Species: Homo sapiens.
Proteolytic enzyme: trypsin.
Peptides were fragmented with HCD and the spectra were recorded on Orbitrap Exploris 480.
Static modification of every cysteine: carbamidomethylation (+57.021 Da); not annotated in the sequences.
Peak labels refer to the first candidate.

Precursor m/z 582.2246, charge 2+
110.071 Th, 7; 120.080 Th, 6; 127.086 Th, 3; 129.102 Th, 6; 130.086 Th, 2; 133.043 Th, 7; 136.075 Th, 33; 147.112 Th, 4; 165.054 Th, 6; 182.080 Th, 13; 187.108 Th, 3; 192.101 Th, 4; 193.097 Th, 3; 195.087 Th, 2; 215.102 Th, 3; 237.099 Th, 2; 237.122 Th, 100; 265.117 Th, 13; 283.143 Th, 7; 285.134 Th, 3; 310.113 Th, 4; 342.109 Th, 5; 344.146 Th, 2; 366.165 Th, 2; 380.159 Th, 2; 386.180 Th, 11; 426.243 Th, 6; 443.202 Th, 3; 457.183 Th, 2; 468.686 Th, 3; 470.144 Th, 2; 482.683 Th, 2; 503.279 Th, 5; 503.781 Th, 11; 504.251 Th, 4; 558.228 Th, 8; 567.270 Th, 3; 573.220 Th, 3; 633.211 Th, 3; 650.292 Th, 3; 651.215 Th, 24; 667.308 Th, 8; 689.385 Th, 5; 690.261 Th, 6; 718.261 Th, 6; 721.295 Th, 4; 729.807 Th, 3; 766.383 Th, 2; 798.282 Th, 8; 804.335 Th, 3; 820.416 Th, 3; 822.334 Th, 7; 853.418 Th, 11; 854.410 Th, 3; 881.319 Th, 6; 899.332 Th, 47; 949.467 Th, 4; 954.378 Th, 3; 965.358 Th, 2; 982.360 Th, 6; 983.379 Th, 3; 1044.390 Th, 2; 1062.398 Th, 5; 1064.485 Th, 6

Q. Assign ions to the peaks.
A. 182.08 -> y1 +Y, 342.11 -> y2 +C, 651.22 -> y5 +HGD, 798.28 -> y6 +F, 899.33 -> y7 +T, 1062.40 -> y8 +Y, 265.12 -> b2 +TY, 366.17 -> b3 +T, 650.29 -> b5 +FH, 822.33 -> b7 +GD, 982.36 -> b8 +C, 633.21 -> y5-H2O, 881.32 -> y7-H2O, 1044.39 -> y8-H2O, 804.34 -> b7-H2O, 482.68 -> b8-H2O²⁺, 237.12 -> a2, 954.38 -> a8, 573.22 -> precursor-H2O²⁺, 195.09 -> int HG, 285.13 -> int FH, 310.11 -> int HGD, 386.18 -> int TFH, 443.20 -> int TFHG, 457.18 -> int FHGD, 470.14 -> int HGDC, 110.07 -> Imm-H, 120.08 -> Imm-F, 133.04 -> Imm-C(cam), 136.08 -> Imm-Y

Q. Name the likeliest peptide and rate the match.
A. TYTFHGDCY
Reliability: very strong

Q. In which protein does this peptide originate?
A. Mucin-2 (MUC2, Q02817), residues 406 to 414.